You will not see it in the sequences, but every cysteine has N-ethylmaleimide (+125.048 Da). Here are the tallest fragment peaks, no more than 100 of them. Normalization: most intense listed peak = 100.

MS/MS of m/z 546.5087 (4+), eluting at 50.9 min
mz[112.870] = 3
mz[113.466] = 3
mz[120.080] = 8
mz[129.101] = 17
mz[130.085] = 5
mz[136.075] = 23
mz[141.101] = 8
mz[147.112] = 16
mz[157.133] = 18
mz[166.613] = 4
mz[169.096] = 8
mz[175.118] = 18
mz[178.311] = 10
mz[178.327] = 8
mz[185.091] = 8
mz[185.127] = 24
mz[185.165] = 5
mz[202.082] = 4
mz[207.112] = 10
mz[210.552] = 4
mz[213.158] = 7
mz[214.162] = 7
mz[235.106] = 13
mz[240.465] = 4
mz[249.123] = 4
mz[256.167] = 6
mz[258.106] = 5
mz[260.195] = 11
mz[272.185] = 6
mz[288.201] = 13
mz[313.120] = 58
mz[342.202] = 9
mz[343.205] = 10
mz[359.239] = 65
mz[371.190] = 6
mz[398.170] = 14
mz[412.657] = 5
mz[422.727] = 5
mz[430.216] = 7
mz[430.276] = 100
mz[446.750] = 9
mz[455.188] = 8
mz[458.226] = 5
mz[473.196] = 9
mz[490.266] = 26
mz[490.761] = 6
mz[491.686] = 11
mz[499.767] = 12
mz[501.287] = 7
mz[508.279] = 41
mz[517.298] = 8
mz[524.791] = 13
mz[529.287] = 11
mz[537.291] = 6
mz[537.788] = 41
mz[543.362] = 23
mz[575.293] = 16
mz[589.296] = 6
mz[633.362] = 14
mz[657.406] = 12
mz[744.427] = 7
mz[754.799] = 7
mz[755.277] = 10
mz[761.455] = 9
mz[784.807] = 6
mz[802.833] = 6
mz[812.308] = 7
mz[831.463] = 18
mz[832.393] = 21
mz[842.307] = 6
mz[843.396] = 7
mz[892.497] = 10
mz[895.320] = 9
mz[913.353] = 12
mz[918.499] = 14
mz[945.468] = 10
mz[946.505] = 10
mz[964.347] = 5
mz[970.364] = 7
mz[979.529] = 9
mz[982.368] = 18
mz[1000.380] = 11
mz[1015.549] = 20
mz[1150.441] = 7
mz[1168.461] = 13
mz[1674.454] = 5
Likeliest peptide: LAADSSADSASPAPSSSNLAALR and an aluminium ion in place of three protons (+23.958 Da), position not fixed by the fragments
Conf.: very likely, 90%
Protein: BY PROTMAP: gi|647398855|emb|CDR43090.1| RHTO0S07e08196g1_1 [Rhodosporidium toruloides] (FGENESH: predicted gene_7.271, A0A0K3CHQ9) | Residues: 294-316
Peaks accounted for:
m/z 175.12: y1
m/z 288.20: y2
m/z 359.24: y3
m/z 430.28: y4
m/z 543.36: y5
m/z 272.19: y5(2+)
m/z 657.41: y6
m/z 744.43: y7
m/z 831.46: y8
m/z 918.50: y9
m/z 1015.55: y10
m/z 508.28: y10(2+)
m/z 185.13: b2
m/z 256.17: b3
m/z 371.19: b4
m/z 458.23: b5
m/z 755.28: b8
m/z 842.31: b9
m/z 913.35: b10
m/z 1000.38: b11
m/z 1168.46: b13
m/z 499.77: y10-NH3(2+)
m/z 895.32: b10-H2O
m/z 982.37: b11-H2O
m/z 1150.44: b13-H2O
m/z 157.13: a2
m/z 141.10: PA-CO internal
m/z 169.10: PA internal
m/z 185.09: SP internal
m/z 202.08: SN internal
m/z 258.11: AAD internal
m/z 473.20: PSSSN internal

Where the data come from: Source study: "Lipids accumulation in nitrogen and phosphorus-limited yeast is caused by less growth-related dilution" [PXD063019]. The study covers Yarrowia lipolytica and Rhodotorula toruloides. The study tests whether lipid accumulation in nitrogen- or phosphorus-limited oleaginous yeasts comes from higher lipid biosynthetic flux or from less dilution by growth, using 13C-glucose tracing and quantitative proteomics in Rhodotorula toruloides and Yarrowia lipolytica. These runs are label-free, absolute-quantification proteomics of R. toruloides lysate spiked with the UPS2 standard and fractionated by reverse-phase HPLC. The sample: strain: IFO0880; material: cells; method: label-free data-dependent acquisition, Orbitrap Fusion Lumos. Proteolysis was carried out with trypsin. Peptides were fragmented with HCD.